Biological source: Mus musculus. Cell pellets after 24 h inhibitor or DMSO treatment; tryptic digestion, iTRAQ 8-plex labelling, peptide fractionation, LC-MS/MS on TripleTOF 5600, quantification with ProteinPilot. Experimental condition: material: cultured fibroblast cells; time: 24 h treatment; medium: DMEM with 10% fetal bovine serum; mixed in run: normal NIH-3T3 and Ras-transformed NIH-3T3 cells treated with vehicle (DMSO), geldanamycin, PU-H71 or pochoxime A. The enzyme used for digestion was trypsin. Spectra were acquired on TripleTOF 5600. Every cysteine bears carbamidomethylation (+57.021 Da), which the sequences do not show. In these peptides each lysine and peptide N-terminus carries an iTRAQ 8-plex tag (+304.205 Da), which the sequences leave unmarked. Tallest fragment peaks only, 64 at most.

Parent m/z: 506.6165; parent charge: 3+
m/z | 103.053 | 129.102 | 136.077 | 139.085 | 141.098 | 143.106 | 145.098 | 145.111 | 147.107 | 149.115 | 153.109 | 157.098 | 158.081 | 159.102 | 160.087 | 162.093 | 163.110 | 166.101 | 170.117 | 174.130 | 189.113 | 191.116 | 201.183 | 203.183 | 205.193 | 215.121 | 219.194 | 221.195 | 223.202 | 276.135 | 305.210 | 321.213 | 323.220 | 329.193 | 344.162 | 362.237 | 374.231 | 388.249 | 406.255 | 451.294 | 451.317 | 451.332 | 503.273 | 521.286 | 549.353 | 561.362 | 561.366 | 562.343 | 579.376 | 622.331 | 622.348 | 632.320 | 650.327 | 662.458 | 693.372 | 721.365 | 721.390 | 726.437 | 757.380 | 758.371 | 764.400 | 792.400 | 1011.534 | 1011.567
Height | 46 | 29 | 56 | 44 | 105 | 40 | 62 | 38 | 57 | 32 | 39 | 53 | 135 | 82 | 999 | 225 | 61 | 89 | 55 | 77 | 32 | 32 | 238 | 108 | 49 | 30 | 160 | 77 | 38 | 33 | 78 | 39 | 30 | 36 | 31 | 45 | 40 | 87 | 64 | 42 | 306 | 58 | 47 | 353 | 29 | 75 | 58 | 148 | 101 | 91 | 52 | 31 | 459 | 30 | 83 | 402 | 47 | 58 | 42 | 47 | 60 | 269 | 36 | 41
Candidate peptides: {"TDEAAFQK": "99%"}
Modified residues: only the fixed ones
Chemical formula: C53[13C]14H108N16[15N]2O21
Precursor error: -4.6 ppm
Intensity explained: 39%
Species: Mus musculus
Precursor neutral mass: 1516.828 Da
Order not shown by the fragments: none
Identified fragments: [(451.317, "y1"), (579.376, "y2"), (726.437, "y3"), (406.255, "b1"), (521.286, "b2"), (650.327, "b3"), (721.365, "b4"), (792.400, "b5"), (561.366, "y2-H2O"), (562.343, "y2-NH3"), (503.273, "b2-H2O"), (632.320, "b3-H2O"), (622.331, "a3"), (693.372, "a4"), (305.210, "intact tag")]